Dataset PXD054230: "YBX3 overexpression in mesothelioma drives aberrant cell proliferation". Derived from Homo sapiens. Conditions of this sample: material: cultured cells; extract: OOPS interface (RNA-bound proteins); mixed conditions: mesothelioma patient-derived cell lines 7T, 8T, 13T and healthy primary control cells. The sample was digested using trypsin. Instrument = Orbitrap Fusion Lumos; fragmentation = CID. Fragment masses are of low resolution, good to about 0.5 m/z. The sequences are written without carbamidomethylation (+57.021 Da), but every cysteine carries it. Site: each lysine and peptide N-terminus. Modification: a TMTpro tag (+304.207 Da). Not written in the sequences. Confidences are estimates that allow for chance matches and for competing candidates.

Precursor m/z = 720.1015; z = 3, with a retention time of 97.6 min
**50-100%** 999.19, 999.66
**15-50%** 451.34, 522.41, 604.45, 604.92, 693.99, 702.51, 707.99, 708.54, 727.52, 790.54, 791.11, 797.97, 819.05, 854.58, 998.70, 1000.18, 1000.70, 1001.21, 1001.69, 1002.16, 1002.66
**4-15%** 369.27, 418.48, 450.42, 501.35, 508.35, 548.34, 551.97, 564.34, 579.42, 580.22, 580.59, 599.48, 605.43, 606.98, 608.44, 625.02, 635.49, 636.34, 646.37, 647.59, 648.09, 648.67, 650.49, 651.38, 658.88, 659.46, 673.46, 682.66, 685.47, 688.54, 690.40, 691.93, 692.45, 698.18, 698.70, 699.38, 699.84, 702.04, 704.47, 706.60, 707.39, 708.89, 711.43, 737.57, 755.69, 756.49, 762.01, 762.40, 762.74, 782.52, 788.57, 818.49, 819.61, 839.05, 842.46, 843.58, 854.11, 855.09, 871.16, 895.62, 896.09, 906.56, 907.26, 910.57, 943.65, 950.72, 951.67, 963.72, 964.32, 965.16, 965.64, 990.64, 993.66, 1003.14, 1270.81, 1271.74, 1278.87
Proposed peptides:
1. KTYTLTDYLK: high
PTMs: only the fixed ones
Monoisotopic mass: 2157.2867 Da
Matched intensity: 15%
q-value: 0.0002
Source protein: Dipeptidyl peptidase 4 (DPP4, P27487)
Observed mass: 2157.283 Da
What each peak is: y1 = 451.34, b8^2 = 797.97, y3 = 727.52, b9^2 = 854.58, y5 = 943.65, b5^2 = 608.44, y9^2 = 711.43, y4 = 842.46, b6^2 = 658.88, b1^2 = 369.27, b3^2 = 501.35, b1 = 737.57, b4^2 = 551.97, y7^2 = 579.42, y4 M+1 = 843.58